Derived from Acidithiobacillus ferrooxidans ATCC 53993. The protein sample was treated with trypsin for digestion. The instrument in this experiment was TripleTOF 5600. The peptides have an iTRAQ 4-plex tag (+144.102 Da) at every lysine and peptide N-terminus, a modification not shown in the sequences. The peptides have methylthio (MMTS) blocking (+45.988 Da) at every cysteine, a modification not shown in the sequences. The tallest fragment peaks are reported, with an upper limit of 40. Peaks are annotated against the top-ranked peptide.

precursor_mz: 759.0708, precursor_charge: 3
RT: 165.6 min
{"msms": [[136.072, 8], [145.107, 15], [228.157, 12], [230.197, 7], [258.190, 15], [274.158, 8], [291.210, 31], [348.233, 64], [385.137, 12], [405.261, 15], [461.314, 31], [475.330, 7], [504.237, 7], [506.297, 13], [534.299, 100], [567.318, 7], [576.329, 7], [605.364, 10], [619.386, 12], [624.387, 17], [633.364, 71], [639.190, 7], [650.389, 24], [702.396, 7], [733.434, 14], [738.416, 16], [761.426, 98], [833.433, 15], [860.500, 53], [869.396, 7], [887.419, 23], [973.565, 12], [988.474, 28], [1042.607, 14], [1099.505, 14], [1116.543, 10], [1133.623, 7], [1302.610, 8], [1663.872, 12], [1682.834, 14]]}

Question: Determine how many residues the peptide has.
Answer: 17 residues.

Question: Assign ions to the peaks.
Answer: imm Y at 136.07, whole tag at 145.11, a1 at 230.20, b1 at 258.19, y1 at 291.21, y2 at 348.23, b2 at 405.26, y3 at 461.31, int(FEVQ) at 504.24, a3 at 506.30, b3 at 534.30, y4 at 624.39, b4 at 633.36, a5 at 733.43, y5 at 738.42, b5 at 761.43, b6 at 860.50, y6 at 887.42, b7 at 973.57, y7 at 988.47, b8-H2O at 1042.61, y8-NH3 at 1099.51, y8 at 1116.54, y10 at 1302.61

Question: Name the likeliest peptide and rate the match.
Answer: {"LFEVQVLSVQTCNYLGK": "99%"}

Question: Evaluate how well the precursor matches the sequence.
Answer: A theoretical m/z of 759.0738 puts the error at -4.0 ppm.